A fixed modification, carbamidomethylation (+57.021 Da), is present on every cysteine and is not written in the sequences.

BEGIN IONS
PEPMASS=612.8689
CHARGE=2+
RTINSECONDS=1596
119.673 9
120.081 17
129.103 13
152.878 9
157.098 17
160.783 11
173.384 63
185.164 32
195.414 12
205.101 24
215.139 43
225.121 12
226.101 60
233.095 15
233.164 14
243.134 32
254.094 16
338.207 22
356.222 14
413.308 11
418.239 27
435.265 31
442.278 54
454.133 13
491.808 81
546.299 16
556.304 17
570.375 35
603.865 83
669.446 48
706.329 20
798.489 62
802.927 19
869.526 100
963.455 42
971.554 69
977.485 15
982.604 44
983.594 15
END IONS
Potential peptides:
* ELLAQ[Deamidated]VKPGIR [secure]
Molecular formula: C55H97N15O16
Calculated monoisotopic mass: 1223.7238 Da
Precursor mass error: -0.4 ppm
Share of listed intensity explained: 55%
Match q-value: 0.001
Organism: Ferrimicrobium acidiphilum
Labelled peaks: 442.278 [y4]; 570.375 [y5]; 669.446 [y6]; 798.489 [y7]; 869.526 [y8]; 435.265 [y8++]; 982.604 [y9]; 491.808 [y9++]; 243.134 [b2]; 356.222 [b3]; 556.304 [b5]; 225.121 [b2-H2O]; 338.207 [b3-H2O]; 215.139 [a2]; 603.865 [precursor-H2O++]

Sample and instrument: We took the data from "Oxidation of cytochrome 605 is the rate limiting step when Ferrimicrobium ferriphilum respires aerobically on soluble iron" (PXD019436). The material is from Ferrimicrobium acidiphilum DSM 19497. Sample conditions: strain: DSM 19497; material: cells. Protease used: trypsin. The mass spectrometer used was Orbitrap Fusion, with HCD as the fragmentation method.